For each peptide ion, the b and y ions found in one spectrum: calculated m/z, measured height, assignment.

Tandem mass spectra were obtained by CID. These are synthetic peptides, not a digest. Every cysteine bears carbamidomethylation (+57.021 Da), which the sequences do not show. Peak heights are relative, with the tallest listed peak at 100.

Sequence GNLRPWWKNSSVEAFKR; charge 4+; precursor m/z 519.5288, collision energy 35
650.362=100 y5+, 910.468=73 b7+, 450.282=64 y3+, 261.163=63 y4++, 441.257=59 b4+
777.894=49 b13++, 583.320=44 y10++, 663.839=42 b11++, 724.389=40 b6+, 597.653=37 y14+++
713.373=34 b12++, 462.251=34 y8++, 451.242=27 y11+++, 545.619=26 y13+++, 303.214=26 y2+
175.119=22 y1+, 389.216=21 y10+++, 749.430=19 y6+, 769.399=18 y12++, 455.738=18 b7++
325.685=17 y5++, 576.807=16 b9++, 836.462=14 y7+, 418.735=14 y7++, 375.219=14 y6++
225.645=13 y3++, 676.359=12 y11++, 620.323=10 b10++, 817.926=10 y13++, 813.413=9 b14++
1038.563=9 b8+, 591.634=8 b15+++, 172.072=8 b2+, 673.362=6 y16+++, 285.156=6 b3+
521.319=6 y4+, 1037.537=5 y9+, 923.495=5 y8+, 634.332=5 b16+++, 362.698=3 b6++
475.918=3 b12+++, 513.269=3 y12+++, 413.884=3 b10+++, 538.310=3 b5+, 308.503=2 y8+++
174.445=2 y4+++, 542.611=2 b14+++, 250.482=1 y6+++, 519.785=1 b8++, 346.517=1 y9+++
221.132=1 b4++, 217.459=1 y5+++, 1152.606=1 b9+, 1239.638=1 b10+, 895.976=1 y14++
952.518=1 y15++, 1009.540=1 y16++, 1165.632=1 y10+, 1326.670=1 b11+, 1351.712=1 y11+
150.766=1 y3+++

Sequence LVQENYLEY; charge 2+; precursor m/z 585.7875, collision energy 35
989.494=100 b8+, 182.081=52 y1+, 860.451=41 b7+, 747.367=34 b6+, 311.124=20 y2+
424.208=19 y3+, 470.261=18 b4+, 958.415=12 y7+, 701.314=12 y5+, 341.218=11 b3+
830.357=5 y6+, 213.160=2 b2+, 1057.484=1 y8+

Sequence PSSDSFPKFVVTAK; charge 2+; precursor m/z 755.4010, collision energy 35
889.551=100 y8+, 663.359=41 y12++, 706.875=33 y13++, 1123.651=31 y10+, 387.151=31 b4+
1036.619=21 y9+, 1191.604=18 b11+, 621.251=17 b6+, 1092.536=13 b10+, 319.198=13 y3+
664.403=11 y6+, 562.329=10 y10++, 418.266=10 y4+, 1363.689=9 b13+, 1292.652=8 b12+
517.334=7 y5+, 619.843=7 y11++, 474.183=6 b5+, 718.304=5 b7+, 1325.710=5 y12+
1238.678=5 y11+, 445.279=5 y8++, 792.498=5 y7+, 682.348=4 b13++, 846.399=4 b8+
993.468=4 b9+, 1412.742=3 y13+, 518.813=3 y9++, 646.830=3 b12++, 272.124=3 b3+
218.150=2 y2+, 596.306=1 b11++, 497.237=1 b9++, 546.772=1 b10++, 396.753=1 y7++